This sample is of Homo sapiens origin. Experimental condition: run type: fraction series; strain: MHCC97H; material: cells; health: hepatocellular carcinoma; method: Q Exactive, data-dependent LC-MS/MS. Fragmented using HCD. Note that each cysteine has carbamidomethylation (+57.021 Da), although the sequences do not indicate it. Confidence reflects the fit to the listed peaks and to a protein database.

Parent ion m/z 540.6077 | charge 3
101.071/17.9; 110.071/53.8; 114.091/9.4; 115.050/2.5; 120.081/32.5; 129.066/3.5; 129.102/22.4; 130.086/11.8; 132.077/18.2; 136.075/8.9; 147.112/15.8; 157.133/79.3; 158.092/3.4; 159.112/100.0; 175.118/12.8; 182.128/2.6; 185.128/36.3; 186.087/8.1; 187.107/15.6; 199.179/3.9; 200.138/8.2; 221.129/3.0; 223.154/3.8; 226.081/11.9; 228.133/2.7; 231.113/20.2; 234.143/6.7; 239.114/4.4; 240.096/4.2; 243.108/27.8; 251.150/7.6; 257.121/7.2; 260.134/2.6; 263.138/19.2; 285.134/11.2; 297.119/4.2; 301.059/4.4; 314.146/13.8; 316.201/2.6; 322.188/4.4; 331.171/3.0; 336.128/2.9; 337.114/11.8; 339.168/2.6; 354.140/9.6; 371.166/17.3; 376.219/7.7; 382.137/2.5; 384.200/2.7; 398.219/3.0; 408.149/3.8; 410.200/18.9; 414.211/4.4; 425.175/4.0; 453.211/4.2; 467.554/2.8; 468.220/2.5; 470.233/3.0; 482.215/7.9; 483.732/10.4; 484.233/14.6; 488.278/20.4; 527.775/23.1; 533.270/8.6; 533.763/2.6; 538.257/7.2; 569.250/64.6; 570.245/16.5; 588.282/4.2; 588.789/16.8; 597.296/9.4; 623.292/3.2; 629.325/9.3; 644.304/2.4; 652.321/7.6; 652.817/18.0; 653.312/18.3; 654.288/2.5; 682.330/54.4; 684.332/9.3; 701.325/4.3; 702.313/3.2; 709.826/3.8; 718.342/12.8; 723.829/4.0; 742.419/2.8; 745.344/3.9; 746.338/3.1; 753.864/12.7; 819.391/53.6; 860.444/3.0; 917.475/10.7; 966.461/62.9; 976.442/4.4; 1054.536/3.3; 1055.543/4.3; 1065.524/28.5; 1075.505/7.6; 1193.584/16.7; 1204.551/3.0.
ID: LANQQVFHISCFR
Certainty: almost certain, 99%
Next best: n/a
PTMs: only the fixed ones
Chemical formula: C72H110N22O19S
Precursor error: -1.6 ppm
Share of listed intensity explained: 60%
Backbone bonds with an ion: 11 of 12
Protein: LIM domain and actin-binding protein 1 (LIMA1, Q9UHB6)
Protein positions: 404-416
Species: Homo sapiens
Residues whose order the peaks leave open: N3-Q4
Annotation: a2 (157.133), y4 (569.250), y7 (966.461), y5 (682.330), Imm-H (110.071), y6 (819.391), b2 (185.128), Imm-F (120.081), y8 (1065.524), internal-NQ (243.108), y6 2+ (410.200), y10-NH3 2+ M+1 (653.312), y10-NH3 2+ (652.817), Imm-Q (101.071), internal-NQQ (371.166), y9-NH3 2+ (588.789), y9 (1193.584), internal-ANQ (314.146), y11 2+ (718.342), y1 (175.118), y12 2+ (753.864), internal-FH (285.134), y7 2+ (483.732), y9 2+ (597.296), y8 2+ (533.270), internal-QV-CO (200.138), internal-AN (186.087), y3 (482.215), y10-H2O 2+ (652.321), internal-HI (251.150), b5-NH3 (538.257), y2 (322.188), y9-H2O 2+ (588.282), y12-NH3 2+ (745.344), internal-HI-CO (223.154), y11-NH3 2+ (709.826), y1-NH3 (158.092), internal-NQQV (470.233), internal-FHI (398.219), internal-QV (228.133), internal-VFH (384.200)